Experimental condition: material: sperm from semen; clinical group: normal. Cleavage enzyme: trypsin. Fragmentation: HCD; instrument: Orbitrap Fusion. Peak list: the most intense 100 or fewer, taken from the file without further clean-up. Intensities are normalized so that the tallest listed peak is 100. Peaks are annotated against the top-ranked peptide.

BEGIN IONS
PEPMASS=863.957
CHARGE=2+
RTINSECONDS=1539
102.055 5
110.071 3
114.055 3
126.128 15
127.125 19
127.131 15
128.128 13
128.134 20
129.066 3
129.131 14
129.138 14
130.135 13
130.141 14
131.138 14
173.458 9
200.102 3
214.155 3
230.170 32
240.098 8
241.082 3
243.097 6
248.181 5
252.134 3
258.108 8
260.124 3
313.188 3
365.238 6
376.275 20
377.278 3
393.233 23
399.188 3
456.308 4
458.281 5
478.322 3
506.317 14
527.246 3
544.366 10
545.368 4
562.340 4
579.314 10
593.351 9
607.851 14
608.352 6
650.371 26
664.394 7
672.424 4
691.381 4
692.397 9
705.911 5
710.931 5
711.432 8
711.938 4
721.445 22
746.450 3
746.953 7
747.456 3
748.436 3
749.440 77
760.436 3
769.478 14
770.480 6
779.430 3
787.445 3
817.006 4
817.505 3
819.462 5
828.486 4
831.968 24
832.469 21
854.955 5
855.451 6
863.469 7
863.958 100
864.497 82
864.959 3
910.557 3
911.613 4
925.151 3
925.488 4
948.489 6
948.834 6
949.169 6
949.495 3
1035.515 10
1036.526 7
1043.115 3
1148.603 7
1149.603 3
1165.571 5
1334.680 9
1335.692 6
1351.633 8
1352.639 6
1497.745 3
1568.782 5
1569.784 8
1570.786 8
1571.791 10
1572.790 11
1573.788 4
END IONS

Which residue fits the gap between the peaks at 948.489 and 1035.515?
The two peaks differ by 87.026; this matches serine (S), residue mass 87.032.

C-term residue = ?
K, lysine.

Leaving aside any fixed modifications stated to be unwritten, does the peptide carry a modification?
Yes, this peptide has a TMT 6/10/11-plex tag on the N-terminus and a TMT 6/10/11-plex tag on K10.

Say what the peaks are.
{"102.06": "Imm-E", "126.13": "tag reporter", "127.13": "tag reporter", "127.13": "tag reporter", "128.13": "tag reporter", "128.13": "tag reporter", "129.13": "tag reporter", "129.14": "tag reporter", "130.14": "tag reporter", "130.14": "tag reporter", "131.14": "tag reporter", "230.17": "cleaved tag", "365.24": "a1", "376.28": "y1", "377.28": "y1 13C", "393.23": "b1", "562.34": "y3", "579.31": "b2", "691.38": "y4", "692.40": "b3", "779.43": "b4", "854.96": "precursor-H2O^2+", "855.45": "precursor-NH3^2+", "863.96": "precursor^2+", "948.49": "y6", "949.50": "y6 13C", "1035.52": "y7", "1036.53": "y7 13C", "1148.60": "y8", "1149.60": "y8 13C", "1165.57": "b7", "1334.68": "y9", "1335.69": "y9 13C", "1351.63": "b9", "1352.64": "b9 13C"}

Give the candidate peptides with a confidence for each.
[+229.1629]-YWLSQEEADK[+229.1629] (almost certain, 99%)